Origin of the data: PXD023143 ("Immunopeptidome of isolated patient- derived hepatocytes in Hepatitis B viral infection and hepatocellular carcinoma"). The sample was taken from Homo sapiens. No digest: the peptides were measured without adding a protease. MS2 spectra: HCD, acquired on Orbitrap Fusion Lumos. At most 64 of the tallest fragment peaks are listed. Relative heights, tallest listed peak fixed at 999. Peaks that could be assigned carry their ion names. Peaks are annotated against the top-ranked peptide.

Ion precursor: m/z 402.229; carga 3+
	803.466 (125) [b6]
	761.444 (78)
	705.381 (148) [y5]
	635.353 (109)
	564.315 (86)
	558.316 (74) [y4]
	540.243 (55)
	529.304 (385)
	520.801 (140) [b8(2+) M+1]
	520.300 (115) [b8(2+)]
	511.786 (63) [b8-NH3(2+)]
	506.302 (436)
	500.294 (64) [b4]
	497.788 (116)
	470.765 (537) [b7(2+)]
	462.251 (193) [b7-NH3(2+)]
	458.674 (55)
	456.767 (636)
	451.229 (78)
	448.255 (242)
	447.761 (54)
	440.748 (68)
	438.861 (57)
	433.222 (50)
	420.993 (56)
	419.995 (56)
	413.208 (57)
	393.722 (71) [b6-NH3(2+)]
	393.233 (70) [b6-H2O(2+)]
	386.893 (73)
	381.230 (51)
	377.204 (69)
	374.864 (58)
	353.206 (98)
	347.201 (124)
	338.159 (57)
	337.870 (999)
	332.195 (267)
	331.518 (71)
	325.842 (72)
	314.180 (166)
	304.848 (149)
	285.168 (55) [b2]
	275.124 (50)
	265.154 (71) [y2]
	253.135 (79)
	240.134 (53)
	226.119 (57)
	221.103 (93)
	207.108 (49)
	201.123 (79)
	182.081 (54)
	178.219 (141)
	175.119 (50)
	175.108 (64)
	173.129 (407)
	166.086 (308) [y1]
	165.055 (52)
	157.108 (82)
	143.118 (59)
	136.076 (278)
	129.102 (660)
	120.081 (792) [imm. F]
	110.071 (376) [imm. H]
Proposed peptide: RQSKFRHVF [high]
Modified residues: none; Molecular formula: C55H85N19O12; Calculated mass: 1203.6625 Da; Explained intensity: 31%; Measured neutral mass: 1203.665 Da